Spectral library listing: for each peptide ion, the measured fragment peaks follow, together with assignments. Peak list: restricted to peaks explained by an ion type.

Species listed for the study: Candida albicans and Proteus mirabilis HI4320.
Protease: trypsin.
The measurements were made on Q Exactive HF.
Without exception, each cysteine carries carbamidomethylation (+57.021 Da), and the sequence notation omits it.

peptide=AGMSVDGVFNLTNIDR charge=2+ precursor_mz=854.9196
120.081 34 imm F
129.066 15 b2
158.093 8 y1-NH3
159.113 26 SV-CO internal
175.118 100 y1
187.107 17 SV internal
191.084 7 MS-CO internal
197.128 18 LT-H2O internal
200.140 11 NL-CO internal
201.069 12 MS-H2O internal
215.138 12 LT internal
216.099 8 TN internal
219.079 14 MS internal
228.134 15 NL internal
260.105 18 b3
262.116 7 FN internal
273.120 11 y2-NH3
290.145 15 y2
302.136 8 SVD internal
329.128 43 b4-H2O
347.138 18 b4
359.156 9 SVDG internal
403.229 15 y3
428.190 8 b5-H2O
500.248 10 y4-NH3
517.275 14 y4
618.320 29 y5
731.399 18 y6
828.424 8 y7-NH3
845.444 29 y7
975.484 11 y8-NH3
992.517 75 y8
1148.599 59 y10
1263.626 52 y11
1362.688 10 y12
How sure: 0.99

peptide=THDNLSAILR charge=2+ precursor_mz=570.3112
158.092 15 y1-NH3
175.119 100 y1
211.121 12 a2
239.115 49 b2
288.203 27 y2
354.141 16 b3
472.322 10 y4
559.360 18 y5
786.482 33 y7
901.511 54 y8
How sure: 0.99